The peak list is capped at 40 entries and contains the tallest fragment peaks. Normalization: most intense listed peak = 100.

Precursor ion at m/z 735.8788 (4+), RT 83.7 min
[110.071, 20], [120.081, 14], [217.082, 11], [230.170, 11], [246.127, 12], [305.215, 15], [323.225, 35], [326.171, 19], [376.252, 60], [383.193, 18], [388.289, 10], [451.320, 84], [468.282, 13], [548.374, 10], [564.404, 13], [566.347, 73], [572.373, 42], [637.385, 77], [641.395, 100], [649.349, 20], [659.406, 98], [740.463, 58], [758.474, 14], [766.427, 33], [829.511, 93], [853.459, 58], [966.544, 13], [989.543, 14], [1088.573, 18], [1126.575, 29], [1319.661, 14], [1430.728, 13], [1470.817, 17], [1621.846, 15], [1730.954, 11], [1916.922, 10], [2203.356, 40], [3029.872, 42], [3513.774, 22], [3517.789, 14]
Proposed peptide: (+304.21)-APVSVAC(+57.02)GGESPLDGIC(+57.02)LSEADK(+304.21)
Chance of being right: 99%
Monoisotopic mass: 2939.4866 Da; Share of listed intensity explained: 73%; Backbone bonds with an ion: 14 of 22; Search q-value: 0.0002; Protein: Transforming, acidic coiled-coil containing protein 1 (Tacc1, A0ABK0LGK2); Protein positions: 569-591; Organism: Rattus norvegicus; Observed mass: 2939.486 Da; Residues whose order the peaks leave open: P2-V3, G8-S11, P12-I16
Peak annotations:
641.395: b4-18
659.406: b4
829.511: b6
451.320: y1
637.385: y3
566.347: y2
376.252: b1
740.463: b5-18
853.459: y5
572.373: b3
766.427: y4
1126.575: y7
326.171: PLD internal
383.193: PLDG internal
1621.846: y12
305.215: tag ion
989.543: b7
758.474: b5
1319.661: b11
966.544: y6
217.082: ES internal

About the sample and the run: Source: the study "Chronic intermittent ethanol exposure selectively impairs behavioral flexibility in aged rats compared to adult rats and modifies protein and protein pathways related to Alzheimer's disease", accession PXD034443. Organism: Rattus norvegicus. Experimental condition: material: hippocampus; time: aged (70 weeks old at start); tmt mix: ethanol gavage and water gavage rats; fraction: 21. The protease used was trypsin. Mass spectrometer used: Q Exactive HF.